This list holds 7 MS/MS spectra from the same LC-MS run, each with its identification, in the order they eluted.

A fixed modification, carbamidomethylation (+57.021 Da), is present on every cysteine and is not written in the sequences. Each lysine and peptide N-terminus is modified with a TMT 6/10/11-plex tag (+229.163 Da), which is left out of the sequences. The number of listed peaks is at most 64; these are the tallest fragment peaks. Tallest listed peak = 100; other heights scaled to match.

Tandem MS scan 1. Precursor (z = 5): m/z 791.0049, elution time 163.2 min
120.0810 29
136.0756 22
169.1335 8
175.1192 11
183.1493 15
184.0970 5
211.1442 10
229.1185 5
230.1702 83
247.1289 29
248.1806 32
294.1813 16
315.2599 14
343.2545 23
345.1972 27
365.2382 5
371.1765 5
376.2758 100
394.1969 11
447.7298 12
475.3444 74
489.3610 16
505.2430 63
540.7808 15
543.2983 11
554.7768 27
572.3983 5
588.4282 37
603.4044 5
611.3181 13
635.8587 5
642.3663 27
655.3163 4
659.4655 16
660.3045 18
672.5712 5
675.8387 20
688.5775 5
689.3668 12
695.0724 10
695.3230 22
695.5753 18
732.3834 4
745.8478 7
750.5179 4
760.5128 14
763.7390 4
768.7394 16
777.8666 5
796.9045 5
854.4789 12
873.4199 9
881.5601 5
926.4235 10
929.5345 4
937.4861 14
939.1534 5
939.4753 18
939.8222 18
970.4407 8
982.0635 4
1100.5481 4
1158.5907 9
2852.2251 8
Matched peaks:
| m/z | ion |
|---|---|
| 376.2758 | y1 |
| 475.3444 | y2 |
| 588.4282 | y3 |
| 659.4655 | y4 |
| 760.5128 | y5 |
| 345.1972 | b1 |
| 543.2983 | b3 |
| 642.3663 | b4 |
| 447.7298 | b6++ |
| 505.2430 | b7++ |
| 554.7768 | b8++ |
| 611.3181 | b9++ |
| 675.8387 | b10++ |
| 732.3834 | b11++ |
| 796.9045 | b12++ |
| 926.4235 | b21+++ |
| 183.1493 | int(PL-CO) |
| 211.1442 | int(PL) |
| 230.1702 | whole tag |
Rank 1: DPTVHDDVLELEMDELNRHECMAPLTALVK with an M+2 precursor, probable
Modified residues: only the fixed ones | Bond coverage: 16 of 29 | Protein: DNA-dependent protein kinase catalytic subunit (PRKDC, P78527) | Protein positions: 2073-2102 | Protein's organism: Homo sapiens | Neutral mass: 3949.988 Da (M+2 peak) | Order not fixed by the main ion series: P2-T3, H5-D6, M13-C21, M22-L25

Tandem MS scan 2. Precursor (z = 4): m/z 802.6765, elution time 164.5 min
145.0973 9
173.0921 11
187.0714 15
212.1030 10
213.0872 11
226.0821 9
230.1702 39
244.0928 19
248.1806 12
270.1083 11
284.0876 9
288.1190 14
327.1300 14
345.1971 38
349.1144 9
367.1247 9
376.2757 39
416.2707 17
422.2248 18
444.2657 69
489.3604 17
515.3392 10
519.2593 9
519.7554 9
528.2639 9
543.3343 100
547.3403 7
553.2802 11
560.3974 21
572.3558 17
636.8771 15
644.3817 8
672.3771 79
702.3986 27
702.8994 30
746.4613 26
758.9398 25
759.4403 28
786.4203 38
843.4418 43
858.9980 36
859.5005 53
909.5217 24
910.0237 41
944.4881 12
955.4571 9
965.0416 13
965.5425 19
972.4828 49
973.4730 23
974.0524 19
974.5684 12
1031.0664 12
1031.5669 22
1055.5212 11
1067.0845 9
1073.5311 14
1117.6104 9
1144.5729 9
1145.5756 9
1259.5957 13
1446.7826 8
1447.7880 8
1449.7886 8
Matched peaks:
| m/z | ion |
|---|---|
| 376.2757 | y1 |
| 489.3604 | y2 |
| 560.3974 | y3 |
| 746.4613 | y5 |
| 572.3558 | y8++ |
| 636.8771 | y9++ |
| 702.3986 | y10++ |
| 758.9398 | y11++ |
| 858.9980 | y13++ |
| 909.5217 | y14++ |
| 1031.0664 | y16++ |
| 345.1971 | b1 |
| 444.2657 | b2 |
| 543.3343 | b3 |
| 672.3771 | b4 |
| 786.4203 | b5 |
| 843.4418 | b6 |
| 972.4828 | b7 |
| 1073.5311 | b8 |
| 1144.5729 | b9 |
| 1259.5957 | b10 |
| 965.0416 | y15-NH3++ |
| 955.4571 | b7-NH3 |
| 1055.5212 | b8-H2O |
| 416.2707 | a2 |
| 515.3392 | a3 |
| 644.3817 | a4 |
| 944.4881 | a7 |
| 145.0973 | int(TA-CO) |
| 173.0921 | int(TA) |
| 187.0714 | int(GE) |
| 226.0821 | int(EN-H2O) |
| 244.0928 | int(EN) |
| 270.1083 | int(GET-H2O) |
| 288.1190 | int(GET) |
| 230.1702 | whole tag |
| 702.8994 | y10++ M+1 |
| 759.4403 | y11++ M+1 |
| 859.5005 | y13++ M+1 |
| 910.0237 | y14++ M+1 |
| 965.5425 | y15-NH3++ M+1 |
| 1031.5669 | y16++ M+1 |
| 1145.5756 | b9 M+1 |
Rank 1: DVVENGETADQTLSLMEQLRGEALK with an M+3 precursor, probable or DVVENGETADQ(deam)TLSLMEQLRGEALK with an M+2 precursor, unlikely
Either deamidation, or the instrument picked a heavier isotope.
Modified residues: only the fixed ones | Bond coverage: 20 of 24 | Protein: Glutamine--tRNA ligase (QARS1, P47897) | Protein positions: 206-230 | Protein's organism: Homo sapiens | Neutral mass: 3206.677 Da (M+3 peak) | Order not fixed by the main ion series: L13-S14, Q18-R20, G21-E22

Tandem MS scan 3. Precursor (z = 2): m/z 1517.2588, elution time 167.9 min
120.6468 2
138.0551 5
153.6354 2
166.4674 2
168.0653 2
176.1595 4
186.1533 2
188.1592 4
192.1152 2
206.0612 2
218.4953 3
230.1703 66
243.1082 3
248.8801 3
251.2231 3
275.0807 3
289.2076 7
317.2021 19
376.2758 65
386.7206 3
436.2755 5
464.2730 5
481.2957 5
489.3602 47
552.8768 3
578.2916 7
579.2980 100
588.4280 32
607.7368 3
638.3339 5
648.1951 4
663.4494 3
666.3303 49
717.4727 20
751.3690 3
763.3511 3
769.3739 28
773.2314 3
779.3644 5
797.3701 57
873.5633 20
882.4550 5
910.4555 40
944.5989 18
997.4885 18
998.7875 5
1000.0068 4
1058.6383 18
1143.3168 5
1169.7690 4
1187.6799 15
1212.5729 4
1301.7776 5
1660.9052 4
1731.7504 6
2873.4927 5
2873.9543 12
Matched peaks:
| m/z | ion |
|---|---|
| 376.2758 | y1 |
| 489.3602 | y2 |
| 588.4280 | y3 |
| 717.4727 | y4 |
| 873.5633 | y6 |
| 944.5989 | y7 |
| 1058.6383 | y8 |
| 1187.6799 | y9 |
| 317.2021 | b1 |
| 464.2730 | b2 |
| 579.2980 | b3 |
| 666.3303 | b4 |
| 797.3701 | b5 |
| 910.4555 | b6 |
| 997.4885 | b7 |
| 1212.5729 | b9 |
| 1731.7504 | b13 |
| 779.3644 | b5-H2O |
| 289.2076 | a1 |
| 436.2755 | a2 |
| 638.3339 | a4 |
| 769.3739 | a5 |
| 882.4550 | a6 |
| 243.1082 | int(NAG) |
| 275.0807 | int(NC) |
| 230.1703 | whole tag |
Rank 1: SFDSMISTNCTEELENAGVEVLK with an M+2 precursor, confident
Modified residues: only the fixed ones | Bond coverage: 17 of 22 | Protein: Glutathione reductase, mitochondrial (GSR, P00390) | Protein positions: 269-291 | Protein's organism: Homo sapiens | Neutral mass: 3032.503 Da (M+2 peak) | Order not fixed by the main ion series: T8-N9, C10-E13, G18-V19

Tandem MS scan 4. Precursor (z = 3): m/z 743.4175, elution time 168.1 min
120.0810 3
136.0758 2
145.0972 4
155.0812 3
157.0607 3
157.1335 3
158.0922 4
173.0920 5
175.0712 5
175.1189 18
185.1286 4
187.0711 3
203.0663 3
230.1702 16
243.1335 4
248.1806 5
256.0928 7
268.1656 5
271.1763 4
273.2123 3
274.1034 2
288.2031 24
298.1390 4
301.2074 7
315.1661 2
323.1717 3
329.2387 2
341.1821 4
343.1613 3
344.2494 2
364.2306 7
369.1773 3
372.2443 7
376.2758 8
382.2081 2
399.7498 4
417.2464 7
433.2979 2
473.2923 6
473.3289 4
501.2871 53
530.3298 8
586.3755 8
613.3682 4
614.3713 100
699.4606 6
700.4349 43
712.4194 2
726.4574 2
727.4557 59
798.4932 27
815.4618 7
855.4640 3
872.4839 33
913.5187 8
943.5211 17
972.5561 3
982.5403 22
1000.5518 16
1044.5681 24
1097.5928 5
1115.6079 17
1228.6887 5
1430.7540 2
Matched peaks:
| m/z | ion |
|---|---|
| 175.1189 | y1 |
| 288.2031 | y2 |
| 417.2464 | y3 |
| 530.3298 | y4 |
| 700.4349 | y6 |
| 815.4618 | y7 |
| 872.4839 | y8 |
| 943.5211 | y9 |
| 1044.5681 | y10 |
| 1115.6079 | y11 |
| 1228.6887 | y12 |
| 1430.7540 | y14 |
| 301.2074 | b1 |
| 372.2443 | b2 |
| 501.2871 | b3 |
| 614.3713 | b4 |
| 727.4557 | b5 |
| 798.4932 | b6 |
| 913.5187 | b7 |
| 1000.5518 | b8 |
| 158.0922 | y1-NH3 |
| 271.1763 | y2-NH3 |
| 855.4640 | y8-NH3 |
| 1097.5928 | y11-H2O |
| 982.5403 | b8-H2O |
| 273.2123 | a1 |
| 344.2494 | a2 |
| 473.2923 | a3 |
| 586.3755 | a4 |
| 699.4606 | a5 |
| 972.5561 | a8 |
| 145.0972 | int(AT-CO) |
| 155.0812 | int(AT-H2O) |
| 157.1335 | int(IA-CO) |
| 173.0920 | int(AT) |
| 175.0712 | int(N(deam)S-CO) |
| 185.1286 | int(IA) |
| 187.0711 | int(AN(deam)) |
| 203.0663 | int(N(deam)S) |
| 243.1335 | int(EL) |
| 256.0928 | int(AN(deam)S-H2O) |
| 274.1034 | int(AN(deam)S) |
| 343.1613 | int(GDGL) |
| 230.1702 | whole tag |
Rank 1: AAELIAN(deam)SLATAGDGLIELR, confident
Modified residues: deamidation on N7 | Precursor mass error: +2.0 ppm | Bond coverage: 18 of 19 | Protein: Prohibitin 1 (PHB1, P35232) | Protein positions: 220-239 | Protein's organism: Homo sapiens | Neutral mass: 2227.231 Da | Order not fixed by the main ion series: G15-L16

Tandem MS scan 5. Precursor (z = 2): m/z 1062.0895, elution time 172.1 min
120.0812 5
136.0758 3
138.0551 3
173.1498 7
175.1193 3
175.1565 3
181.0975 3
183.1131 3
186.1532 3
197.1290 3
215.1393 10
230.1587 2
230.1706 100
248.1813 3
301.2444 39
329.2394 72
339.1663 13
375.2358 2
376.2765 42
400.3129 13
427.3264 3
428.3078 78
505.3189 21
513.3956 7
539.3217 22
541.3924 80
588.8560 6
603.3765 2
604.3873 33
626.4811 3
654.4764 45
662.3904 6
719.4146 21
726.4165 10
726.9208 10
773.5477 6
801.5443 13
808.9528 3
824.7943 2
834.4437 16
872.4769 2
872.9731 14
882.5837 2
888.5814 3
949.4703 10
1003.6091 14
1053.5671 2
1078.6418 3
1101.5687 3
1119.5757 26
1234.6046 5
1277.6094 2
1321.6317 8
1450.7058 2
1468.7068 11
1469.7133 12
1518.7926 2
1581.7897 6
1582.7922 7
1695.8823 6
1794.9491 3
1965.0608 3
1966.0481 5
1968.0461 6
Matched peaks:
| m/z | ion |
|---|---|
| 376.2765 | y1 |
| 505.3189 | y2 |
| 604.3873 | y3 |
| 719.4146 | y4 |
| 834.4437 | y5 |
| 949.4703 | y6 |
| 1119.5757 | y8 |
| 1234.6046 | y9 |
| 1321.6317 | y10 |
| 1468.7068 | y11 |
| 1581.7897 | y12 |
| 329.2394 | b1 |
| 428.3078 | b2 |
| 541.3924 | b3 |
| 654.4764 | b4 |
| 801.5443 | b5 |
| 888.5814 | b6 |
| 1003.6091 | b7 |
| 1518.7926 | b12 |
| 1101.5687 | y8-H2O |
| 1450.7058 | y11-H2O |
| 301.2444 | a1 |
| 400.3129 | a2 |
| 513.3956 | a3 |
| 626.4811 | a4 |
| 773.5477 | a5 |
| 120.0812 | immonium F |
| 230.1706 | whole tag |
| 1469.7133 | y11 M+1 |
| 1582.7922 | y12 M+1 |
Rank 1: VVLLFSDGLDDDVEK with an M+1 precursor, confident
Modified residues: only the fixed ones | Bond coverage: 13 of 14 | Protein: Collagen alpha-6(VI) chain (COL6A6, A6NMZ7) | Protein positions: 1298-1312 | Protein's organism: Homo sapiens | Neutral mass: 2122.164 Da (M+1 peak) | Order not fixed by the main ion series: G8-L9

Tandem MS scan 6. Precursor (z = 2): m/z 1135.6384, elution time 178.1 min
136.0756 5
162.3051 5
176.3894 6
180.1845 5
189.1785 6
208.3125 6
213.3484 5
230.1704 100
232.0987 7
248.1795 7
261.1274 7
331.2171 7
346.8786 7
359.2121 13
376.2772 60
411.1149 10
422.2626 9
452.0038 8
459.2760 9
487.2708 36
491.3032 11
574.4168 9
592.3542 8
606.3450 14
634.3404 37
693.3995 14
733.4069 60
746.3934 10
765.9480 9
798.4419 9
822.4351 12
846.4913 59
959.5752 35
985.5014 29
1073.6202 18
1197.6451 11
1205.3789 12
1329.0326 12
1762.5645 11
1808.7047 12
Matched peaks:
| m/z | ion |
|---|---|
| 376.2772 | y1 |
| 491.3032 | y2 |
| 592.3542 | y3 |
| 693.3995 | y4 |
| 822.4351 | y5 |
| 985.5014 | y6 |
| 1197.6451 | y8 |
| 359.2121 | b1 |
| 487.2708 | b2 |
| 634.3404 | b3 |
| 733.4069 | b4 |
| 846.4913 | b5 |
| 959.5752 | b6 |
| 1073.6202 | b7 |
| 331.2171 | a1 |
| 459.2760 | a2 |
| 606.3450 | a3 |
| 136.0756 | immonium Y |
| 230.1704 | whole tag |
Rank 1: EQFVLLNLVYETTDK, confident
Modified residues: only the fixed ones | Precursor mass error: +0.5 ppm | Bond coverage: 13 of 14 | Protein: Anterior gradient protein 2 homolog (AGR2, O95994) | Protein positions: 102-116 | Protein's organism: Homo sapiens | Neutral mass: 2269.262 Da | Specificity: one end was not made by the enzyme | Order not fixed by the main ion series: L8-V9

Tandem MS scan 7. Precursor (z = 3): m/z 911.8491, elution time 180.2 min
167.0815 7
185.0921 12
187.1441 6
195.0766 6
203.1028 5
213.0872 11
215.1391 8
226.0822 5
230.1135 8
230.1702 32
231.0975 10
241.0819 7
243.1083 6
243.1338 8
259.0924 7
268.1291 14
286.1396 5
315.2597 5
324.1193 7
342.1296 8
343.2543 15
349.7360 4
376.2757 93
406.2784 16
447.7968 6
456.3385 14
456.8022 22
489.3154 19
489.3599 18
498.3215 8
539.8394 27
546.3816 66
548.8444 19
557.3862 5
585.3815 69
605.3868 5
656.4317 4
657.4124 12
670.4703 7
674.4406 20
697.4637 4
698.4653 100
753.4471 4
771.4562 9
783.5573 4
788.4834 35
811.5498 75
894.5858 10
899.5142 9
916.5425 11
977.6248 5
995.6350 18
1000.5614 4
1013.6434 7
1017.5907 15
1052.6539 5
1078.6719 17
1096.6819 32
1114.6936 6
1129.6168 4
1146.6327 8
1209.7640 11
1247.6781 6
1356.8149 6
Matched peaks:
| m/z | ion |
|---|---|
| 376.2757 | y1 |
| 489.3599 | y2 |
| 546.3816 | y3 |
| 674.4406 | y4 |
| 788.4834 | y5 |
| 916.5425 | y6 |
| 1017.5907 | y7 |
| 1146.6327 | y8 |
| 1247.6781 | y9 |
| 343.2543 | b1 |
| 456.3385 | b2 |
| 585.3815 | b3 |
| 698.4653 | b4 |
| 811.5498 | b5 |
| 1013.6434 | b7 |
| 1114.6936 | b8 |
| 1356.8149 | b10 |
| 656.4317 | y4-H2O |
| 657.4124 | y4-NH3 |
| 771.4562 | y5-NH3 |
| 899.5142 | y6-NH3 |
| 1000.5614 | y7-NH3 |
| 894.5858 | b6-H2O |
| 995.6350 | b7-H2O |
| 1096.6819 | b8-H2O |
| 1209.7640 | b9-H2O |
| 315.2597 | a1 |
| 557.3862 | a3 |
| 670.4703 | a4 |
| 783.5573 | a5 |
| 185.0921 | int(TT-H2O) |
| 187.1441 | int(IT-CO) |
| 203.1028 | int(TT) |
| 213.0872 | int(ET-H2O) |
| 215.1391 | int(IT) |
| 230.1135 | int(TQ) |
| 231.0975 | int(ET) |
| 241.0819 | int(EE-H2O) |
| 243.1083 | int(QN) |
| 243.1338 | int(LE) |
| 259.0924 | int(EE) |
| 230.1702 | whole tag |
Rank 1: LLEIITTTIEETETQNQGIK with an M+1 precursor, confident
Modified residues: only the fixed ones | Bond coverage: 17 of 19 | Protein: Epiplakin (EPPK1, P58107) | Protein positions: 1827-1846 | Protein's organism: Homo sapiens | Neutral mass: 2732.525 Da (M+1 peak) | Order not fixed by the main ion series: I9-E10

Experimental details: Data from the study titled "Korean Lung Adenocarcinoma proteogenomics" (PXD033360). Sample origin: Homo sapiens. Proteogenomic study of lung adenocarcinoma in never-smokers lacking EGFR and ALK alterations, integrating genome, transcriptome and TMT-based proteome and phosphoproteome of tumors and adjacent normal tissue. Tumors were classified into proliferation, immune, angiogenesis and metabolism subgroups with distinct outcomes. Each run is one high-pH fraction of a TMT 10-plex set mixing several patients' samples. Sample details: material: lung tissue; clinical group: never-smoker lung adenocarcinoma without EGFR or ALK alteration; extract: tryptic peptides, high-pH reversed-phase fraction, global proteome; fraction: 6. Proteolysis was carried out with trypsin. Data were collected with HCD fragmentation on Q Exactive.